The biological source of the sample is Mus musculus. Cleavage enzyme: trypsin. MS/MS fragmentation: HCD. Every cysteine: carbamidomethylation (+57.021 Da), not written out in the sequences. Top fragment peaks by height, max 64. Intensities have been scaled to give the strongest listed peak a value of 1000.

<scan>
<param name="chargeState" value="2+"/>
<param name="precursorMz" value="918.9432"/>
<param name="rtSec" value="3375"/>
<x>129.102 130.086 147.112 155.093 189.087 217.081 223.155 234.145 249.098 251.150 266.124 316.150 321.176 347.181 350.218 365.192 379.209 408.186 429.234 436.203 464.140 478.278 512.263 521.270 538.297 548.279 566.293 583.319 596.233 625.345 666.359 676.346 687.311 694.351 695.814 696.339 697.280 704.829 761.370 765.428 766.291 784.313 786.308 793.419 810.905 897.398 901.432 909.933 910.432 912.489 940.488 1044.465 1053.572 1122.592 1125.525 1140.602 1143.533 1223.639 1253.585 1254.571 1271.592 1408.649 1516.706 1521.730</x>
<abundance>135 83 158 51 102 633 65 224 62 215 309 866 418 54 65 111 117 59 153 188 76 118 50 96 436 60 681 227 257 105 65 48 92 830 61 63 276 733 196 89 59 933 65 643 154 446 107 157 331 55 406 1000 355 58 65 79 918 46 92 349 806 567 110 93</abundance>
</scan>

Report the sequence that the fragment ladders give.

The 2+ precursor at m/z 918.9432 corresponds to a neutral mass of 1835.872 Da.

y series, read from the C-terminus, starting from water plus a proton (19.018):
y1 147.112: +128.094 = K
y2 234.145: +87.033 = S
y3 321.176: +87.031 = S
y4 436.203: +115.027 = D
y5 596.233: +160.030 = C(+57.02)
y6 697.280: +101.047 = T
y7 784.313: +87.033 = S
y8 897.398: +113.085 = L/I
y9 1044.465: +147.067 = F
y10 1143.533: +99.068 = V
y11 1271.592: +128.059 = Q
y12 1408.649: +137.057 = H
y13 1521.730: +113.081 = L/I
Between the last y ion and the whole peptide (MH+): 315.15 = a gap, left open

Series: b; read from: N-terminus; start: a proton (1.007):
b2 217.081: +216.074 = tentatively D + T, or E + S, order unknown
b3 316.150: +99.069 = V
b4 429.234: +113.084 = L/I
b5 566.293: +137.059 = H
b6 694.351: +128.058 = Q
b7 793.419: +99.068 = V
b8 940.488: +147.069 = F
b9 1053.572: +113.084 = L/I
b10 1140.602: +87.030 = S
b ion 1516.706: +376.104 = a gap, left open
What remains between the final b ion and the whole peptide (MH+, less water)? 302.16 = a gap, left open

Putting the steps together: <216.074>VLHQVFLSTCDSSK. This is not a full sequence. Any L could be I.

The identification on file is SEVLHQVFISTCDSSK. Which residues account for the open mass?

SE weighs 216.075, for the gap of 216.074.
Calculated mass 1835.872 Da; observed 1835.872 Da.

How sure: 99%
Peaks accounted for: {"y(1)-H2O": 129.102, "y(1)-NH3": 130.086, "y(1)": 147.112, "a(2)": 189.087, "b(2)": 217.081, "int. LH-CO": 223.155, "y(2)": 234.145, "int. LH": 251.150, "int. HQ": 266.124, "b(3)": 316.150, "y(3)": 321.176, "int. VLH": 350.218, "int. HQV": 365.192, "int. LHQ": 379.209, "b(4)": 429.234, "y(4)": 436.203, "int. STCD": 464.140, "int. VLHQ": 478.278, "int. HQVF": 512.263, "a(5)": 538.297, "b(5)-H2O": 548.279, "b(5)": 566.293, "y(5)": 596.233, "a(6)": 666.359, "b(6)-H2O": 676.346, "b(6)": 694.351, "y(6)": 697.280, "y(12)++": 704.829, "y(13)++": 761.370, "a(7)": 765.428, "y(7)": 784.313, "b(7)": 793.419, "y(14)++": 810.905, "y(8)": 897.398, "parent-H2O++": 909.933, "parent-NH3++": 910.432, "a(8)": 912.489, "b(8)": 940.488, "y(9)": 1044.465, "b(9)": 1053.572, "b(10)-H2O": 1122.592, "y(10)-H2O": 1125.525, "b(10)": 1140.602, "y(10)": 1143.533, "b(11)-H2O": 1223.639, "y(11)-H2O": 1253.585, "y(11)-NH3": 1254.571, "y(11)": 1271.592, "y(12)": 1408.649, "b(13)": 1516.706, "y(13)": 1521.730}